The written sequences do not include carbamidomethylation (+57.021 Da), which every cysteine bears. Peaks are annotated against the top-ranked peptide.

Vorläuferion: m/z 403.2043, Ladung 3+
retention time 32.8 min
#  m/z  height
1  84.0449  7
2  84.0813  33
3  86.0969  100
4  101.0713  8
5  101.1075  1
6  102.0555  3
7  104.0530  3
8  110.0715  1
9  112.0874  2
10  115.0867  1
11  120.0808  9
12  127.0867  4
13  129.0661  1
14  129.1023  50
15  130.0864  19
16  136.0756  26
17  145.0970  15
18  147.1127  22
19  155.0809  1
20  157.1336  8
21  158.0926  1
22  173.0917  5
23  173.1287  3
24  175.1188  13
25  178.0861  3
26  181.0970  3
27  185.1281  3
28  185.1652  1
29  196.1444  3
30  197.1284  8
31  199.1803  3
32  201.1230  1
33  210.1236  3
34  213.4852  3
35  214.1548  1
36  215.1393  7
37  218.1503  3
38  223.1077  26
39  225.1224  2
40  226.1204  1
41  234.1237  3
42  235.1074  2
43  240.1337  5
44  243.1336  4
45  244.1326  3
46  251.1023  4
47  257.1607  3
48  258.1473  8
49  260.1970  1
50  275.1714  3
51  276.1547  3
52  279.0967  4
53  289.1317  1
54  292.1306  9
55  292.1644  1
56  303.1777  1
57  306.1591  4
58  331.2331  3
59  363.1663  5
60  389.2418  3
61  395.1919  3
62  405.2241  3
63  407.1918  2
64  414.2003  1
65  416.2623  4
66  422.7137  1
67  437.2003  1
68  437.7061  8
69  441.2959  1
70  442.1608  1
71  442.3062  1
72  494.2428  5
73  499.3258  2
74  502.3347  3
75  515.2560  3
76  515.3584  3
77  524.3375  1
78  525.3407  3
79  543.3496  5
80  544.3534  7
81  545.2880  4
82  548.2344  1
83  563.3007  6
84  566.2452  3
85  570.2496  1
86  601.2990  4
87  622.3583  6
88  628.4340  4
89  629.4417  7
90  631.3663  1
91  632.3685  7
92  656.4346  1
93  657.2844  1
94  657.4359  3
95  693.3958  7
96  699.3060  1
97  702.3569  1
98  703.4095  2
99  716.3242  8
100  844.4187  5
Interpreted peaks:
147.1127,y1
275.1714,y2
601.2990,y4
716.3242,y5
844.4187,y6
422.7137,y6++
201.1230,b2
129.1023,y1-H2O
130.0864,y1-NH3
257.1607,y2-H2O
258.1473,y2-NH3
414.2003,y6-NH3++
173.1287,a2
407.1918,int YKD
442.1608,int DYY
84.0449,Imm-Q-NH3
84.0813,Imm-K-NH3
86.0969,Imm-L/I
101.0713,Imm-Q
101.1075,Imm-K
136.0756,Imm-Y
Peptide call: ISYKDYYQK
Est. probability: 99%
Competing matches: none in contention
Mods: none
Chemical formula: C57H82N12O17
Precursor error: -0.8 ppm
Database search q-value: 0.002
Neutral mass: 1206.591 Da
Order not shown by the fragments: I1-S2

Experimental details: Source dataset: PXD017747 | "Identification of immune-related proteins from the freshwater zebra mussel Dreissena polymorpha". The biological material was derived from Dreissena polymorpha. The sample was digested using trypsin. For these measurements the instrument was Q Exactive HF.